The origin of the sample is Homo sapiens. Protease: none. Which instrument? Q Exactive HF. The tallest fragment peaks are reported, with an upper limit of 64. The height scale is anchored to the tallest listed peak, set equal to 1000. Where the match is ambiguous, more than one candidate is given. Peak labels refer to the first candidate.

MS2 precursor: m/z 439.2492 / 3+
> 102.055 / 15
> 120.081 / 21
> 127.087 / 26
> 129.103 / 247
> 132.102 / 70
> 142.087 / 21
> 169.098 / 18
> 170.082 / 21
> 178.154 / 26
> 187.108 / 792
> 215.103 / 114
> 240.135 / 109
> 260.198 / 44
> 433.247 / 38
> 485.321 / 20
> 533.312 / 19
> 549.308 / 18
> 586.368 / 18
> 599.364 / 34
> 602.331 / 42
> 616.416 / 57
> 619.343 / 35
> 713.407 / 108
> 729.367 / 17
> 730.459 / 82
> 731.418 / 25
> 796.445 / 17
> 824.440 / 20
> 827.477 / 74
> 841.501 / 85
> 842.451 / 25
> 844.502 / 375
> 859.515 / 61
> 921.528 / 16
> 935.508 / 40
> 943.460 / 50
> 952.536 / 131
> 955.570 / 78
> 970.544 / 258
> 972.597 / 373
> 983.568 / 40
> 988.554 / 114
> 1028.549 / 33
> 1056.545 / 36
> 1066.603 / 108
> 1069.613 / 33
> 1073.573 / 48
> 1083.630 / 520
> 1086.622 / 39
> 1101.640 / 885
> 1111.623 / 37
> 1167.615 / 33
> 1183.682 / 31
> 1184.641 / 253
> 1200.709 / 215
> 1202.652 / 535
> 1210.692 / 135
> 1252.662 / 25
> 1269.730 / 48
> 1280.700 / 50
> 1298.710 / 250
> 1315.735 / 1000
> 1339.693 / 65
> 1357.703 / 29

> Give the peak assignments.
132.10 -> y1 +L; 260.20 -> y2 +K; 616.42 -> y5 +SRI; 730.46 -> y6 +N; 844.50 -> y7 +N; 972.60 -> y8 +K; 1101.64 -> y9 +E; 1200.71 -> y10 +V; 215.10 -> b2 +DV; 943.46 -> b8; 1056.55 -> b9 +I; 1184.64 -> b10 +K; 827.48 -> y7-NH3; 955.57 -> y8-NH3; 1083.63 -> y9-H2O; 1183.68 -> y10-NH3; 1167.62 -> b10-NH3; 187.11 -> a2; 1028.55 -> a9; 433.25 -> precursor-H2O+++; 1315.74 -> precursor; 485.32 -> int SRIK; 102.06 -> imm E

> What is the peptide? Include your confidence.
DVEKNNSRIKL (confidence 99%)

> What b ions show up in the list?
b2, b8, b9 and b10.

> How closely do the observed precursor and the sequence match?
The calculated m/z comes out at 439.2491, for an error of +0.2 ppm.

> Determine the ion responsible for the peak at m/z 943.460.
It is b8 at m/z 943.460: the first 8 residues (DVEKNNSR), charge 1+.

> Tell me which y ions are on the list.
y1, y2, y5, y6, y7, y8, y9 and y10.